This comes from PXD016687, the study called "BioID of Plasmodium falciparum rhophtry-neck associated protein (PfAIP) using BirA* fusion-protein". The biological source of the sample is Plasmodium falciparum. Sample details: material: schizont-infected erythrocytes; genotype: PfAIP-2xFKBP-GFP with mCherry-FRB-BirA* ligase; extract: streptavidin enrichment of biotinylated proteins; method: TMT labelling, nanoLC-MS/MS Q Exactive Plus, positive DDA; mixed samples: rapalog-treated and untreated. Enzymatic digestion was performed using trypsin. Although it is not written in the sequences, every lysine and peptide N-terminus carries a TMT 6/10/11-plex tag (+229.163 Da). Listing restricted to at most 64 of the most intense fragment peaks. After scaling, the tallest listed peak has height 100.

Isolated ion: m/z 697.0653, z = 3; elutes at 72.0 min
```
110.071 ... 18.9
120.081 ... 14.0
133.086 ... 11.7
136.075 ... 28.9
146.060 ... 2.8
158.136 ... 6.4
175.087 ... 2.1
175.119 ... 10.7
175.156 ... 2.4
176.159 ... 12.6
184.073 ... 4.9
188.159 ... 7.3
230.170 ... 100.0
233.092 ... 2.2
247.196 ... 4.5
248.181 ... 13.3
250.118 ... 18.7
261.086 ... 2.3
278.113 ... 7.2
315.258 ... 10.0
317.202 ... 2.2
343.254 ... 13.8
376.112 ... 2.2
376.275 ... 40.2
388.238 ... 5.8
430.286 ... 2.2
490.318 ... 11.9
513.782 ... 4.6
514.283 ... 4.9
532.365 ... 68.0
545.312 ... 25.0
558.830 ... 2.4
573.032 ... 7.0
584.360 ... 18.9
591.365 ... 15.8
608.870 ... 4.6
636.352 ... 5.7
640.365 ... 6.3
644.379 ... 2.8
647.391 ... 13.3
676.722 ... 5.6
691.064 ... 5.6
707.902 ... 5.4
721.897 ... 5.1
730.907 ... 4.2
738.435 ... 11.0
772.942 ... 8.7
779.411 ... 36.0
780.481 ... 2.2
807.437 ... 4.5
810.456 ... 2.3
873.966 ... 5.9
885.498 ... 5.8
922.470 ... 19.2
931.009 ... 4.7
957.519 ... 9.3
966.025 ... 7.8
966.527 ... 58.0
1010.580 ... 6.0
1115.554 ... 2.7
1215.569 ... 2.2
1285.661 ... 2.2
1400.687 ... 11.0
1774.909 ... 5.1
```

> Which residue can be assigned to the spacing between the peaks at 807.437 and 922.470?
The gap is 115.033, which matches aspartate (D), residue mass 115.027.

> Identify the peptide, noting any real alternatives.
LSDVYDKYN[+0.9840]GVK
Probability: 0.99
Other candidates: nothing close

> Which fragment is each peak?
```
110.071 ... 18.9 [?]
120.081 ... 14.0 [?]
133.086 ... 11.7 [?]
136.075 ... 28.9 [imm Y]
146.060 ... 2.8 [?]
158.136 ... 6.4 [?]
175.087 ... 2.1 [?]
175.119 ... 10.7 [?]
175.156 ... 2.4 [?]
176.159 ... 12.6 [?]
184.073 ... 4.9 [?]
188.159 ... 7.3 [?]
230.170 ... 100.0 [tag ion]
233.092 ... 2.2 [?]
247.196 ... 4.5 [?]
248.181 ... 13.3 [?]
250.118 ... 18.7 [?]
261.086 ... 2.3 [?]
278.113 ... 7.2 [?]
315.258 ... 10.0 [a1]
317.202 ... 2.2 [?]
343.254 ... 13.8 [b1]
376.112 ... 2.2 [?]
376.275 ... 40.2 [y1]
388.238 ... 5.8 [?]
430.286 ... 2.2 [b2]
490.318 ... 11.9 [?]
513.782 ... 4.6 [?]
514.283 ... 4.9 [?]
532.365 ... 68.0 [y3]
545.312 ... 25.0 [b3]
558.830 ... 2.4 [?]
573.032 ... 7.0 [?]
584.360 ... 18.9 [y6²⁺]
591.365 ... 15.8 [?]
608.870 ... 4.6 [?]
636.352 ... 5.7 [int. YDK]
640.365 ... 6.3 [b7²⁺]
644.379 ... 2.8 [b4]
647.391 ... 13.3 [y4]
676.722 ... 5.6 [?]
691.064 ... 5.6 [p-H2O³⁺]
707.902 ... 5.4 [?]
721.897 ... 5.1 [b8²⁺]
730.907 ... 4.2 [?]
738.435 ... 11.0 [?]
772.942 ... 8.7 [y9²⁺]
779.411 ... 36.0 [b9²⁺]
780.481 ... 2.2 [?]
807.437 ... 4.5 [b5]
810.456 ... 2.3 [y5]
873.966 ... 5.9 [y11²⁺]
885.498 ... 5.8 [?]
922.470 ... 19.2 [b6]
931.009 ... 4.7 [?]
957.519 ... 9.3 [?]
966.025 ... 7.8 [?]
966.527 ... 58.0 [?]
1010.580 ... 6.0 [?]
1115.554 ... 2.7 [?]
1215.569 ... 2.2 [?]
1285.661 ... 2.2 [?]
1400.687 ... 11.0 [?]
1774.909 ... 5.1 [?]
```